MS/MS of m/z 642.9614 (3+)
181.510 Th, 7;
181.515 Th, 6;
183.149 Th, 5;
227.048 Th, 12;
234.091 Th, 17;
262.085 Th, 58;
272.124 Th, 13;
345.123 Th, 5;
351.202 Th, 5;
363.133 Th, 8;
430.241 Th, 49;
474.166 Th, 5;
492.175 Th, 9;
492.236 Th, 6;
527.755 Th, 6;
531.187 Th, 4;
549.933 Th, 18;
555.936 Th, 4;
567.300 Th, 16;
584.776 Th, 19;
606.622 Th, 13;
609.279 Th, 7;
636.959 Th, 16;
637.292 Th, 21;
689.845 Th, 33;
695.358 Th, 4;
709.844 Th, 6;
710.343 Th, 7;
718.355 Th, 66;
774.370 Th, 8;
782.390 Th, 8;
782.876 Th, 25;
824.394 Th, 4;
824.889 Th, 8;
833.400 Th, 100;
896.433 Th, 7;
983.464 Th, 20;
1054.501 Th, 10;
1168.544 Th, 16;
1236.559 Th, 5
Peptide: TC[+57.0215]TEGPINASNSQHPASR
Estimated probability: 99%
Runners-up: none close
Mods: carbamidomethylation on C2
Chemical formula: C76H123N27O30S
Calculated mass: 1925.8650 Da
Explained intensity: 87%
Cleavages seen: 13 of 17
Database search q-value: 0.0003
Source protein: Nephrocystin 3-like N-terminal domain-containing protein (CHLRE_06g256600v5, A0A2K3DMC9)
Observed mass: 1925.862 Da
Order not shown by the fragments: P6-I7, P15-R18
Ion assignments:
y4: 430.241
y5: 567.300
y6: 695.358
y7: 782.390
y8: 896.433
y9: 983.464
y9(2+): 492.236
y10: 1054.501
y10(2+): 527.755
y11: 1168.544
y11(2+): 584.776
y13(2+): 689.845
y14(2+): 718.355
y15(2+): 782.876
y16(2+): 833.400
y16(3+): 555.936
y17(3+): 609.279
b2: 262.085
b3: 363.133
b4: 492.175
y14-17(2+): 709.844
y15-17(2+): 774.370
y16-18(2+): 824.394
y16-17(2+): 824.889
b3-18: 345.123
b4-18: 474.166
b5-18: 531.187
a2: 234.091
p-18(3+): 636.959
p-17(3+): 637.292
y14-17(2+) iso1: 710.343

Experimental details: The specimen is from Chlamydomonas reinhardtii. Conditions of this sample: strain: CC-4422 (dhc1b-3, mt+); genotype: dhc1b-3 temperature-sensitive dynein-2 heavy chain mutant; material: cilia; treatment: 34 °C for 10 hours, in situ DSSO cross-linking; medium: Tris-acetate-phosphate (TAP); extract: DSSO cross-linked peptides, size exclusion chromatography fraction; fraction: SEC B12. The digest was prepared with trypsin. Instrument used: Orbitrap Eclipse.